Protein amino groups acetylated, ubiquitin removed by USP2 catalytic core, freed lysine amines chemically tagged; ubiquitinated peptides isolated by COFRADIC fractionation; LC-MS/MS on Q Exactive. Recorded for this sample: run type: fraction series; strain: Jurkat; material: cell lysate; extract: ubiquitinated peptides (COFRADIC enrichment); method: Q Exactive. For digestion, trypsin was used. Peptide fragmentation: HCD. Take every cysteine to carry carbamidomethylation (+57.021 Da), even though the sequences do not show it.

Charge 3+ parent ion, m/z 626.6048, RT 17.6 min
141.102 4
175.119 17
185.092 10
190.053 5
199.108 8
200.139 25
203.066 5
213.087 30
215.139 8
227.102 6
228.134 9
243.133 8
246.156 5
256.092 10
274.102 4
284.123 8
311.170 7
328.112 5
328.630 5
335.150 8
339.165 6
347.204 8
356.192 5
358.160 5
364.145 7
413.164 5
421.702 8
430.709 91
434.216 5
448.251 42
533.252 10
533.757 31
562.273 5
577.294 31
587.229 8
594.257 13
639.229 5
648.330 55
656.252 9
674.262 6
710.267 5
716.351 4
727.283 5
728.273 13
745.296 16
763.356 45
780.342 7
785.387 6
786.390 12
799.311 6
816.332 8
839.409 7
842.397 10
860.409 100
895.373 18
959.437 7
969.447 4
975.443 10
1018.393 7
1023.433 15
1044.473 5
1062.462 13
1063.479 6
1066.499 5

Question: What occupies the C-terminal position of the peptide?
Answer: Arginine, written R.

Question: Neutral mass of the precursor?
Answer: Multiplying (m/z − 1.00728) by 3 gives a neutral mass of 1876.793 Da.

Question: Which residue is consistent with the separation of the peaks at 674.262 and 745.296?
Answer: Peak-to-peak difference 71.034; matches alanine (A), residue mass 71.037.

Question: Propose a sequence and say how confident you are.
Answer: LEDNDSAASDPDAETTAR
Certainty: near certain, 99%

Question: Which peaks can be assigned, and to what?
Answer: y8 860.41, y8++ 430.71, y6 648.33, y7 763.36, y4 448.25, y5 577.29, internal-DP 213.09, y1 175.12, b7 745.30, y10 1062.46, y12-NH3++ 594.26, b7-NH3 728.27, internal-DP-CO 185.09, y9 975.44, y8-H2O 842.40, internal-DSA-H2O 256.09, b6-H2O 656.25, b2 243.13, b5 587.23, a2 215.14, y3 347.20, internal-PDA 284.12, b8 816.33, y8-H2O++ 421.70, b10 1018.39, b6 674.26, b8-NH3 799.31, b7-H2O 727.28, internal-DS 203.07, internal-DPD 328.11, internal-PDAE 413.16, b3 358.16, y2 246.16, internal-DSA 274.10

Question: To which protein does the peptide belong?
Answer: Centrosomal protein of 41 kDa (CEP41, Q9BYV8), residues 91 to 108.

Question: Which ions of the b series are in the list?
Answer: b2, b3, b5, b6, b7, b8 and b10.

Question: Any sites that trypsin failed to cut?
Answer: It has none.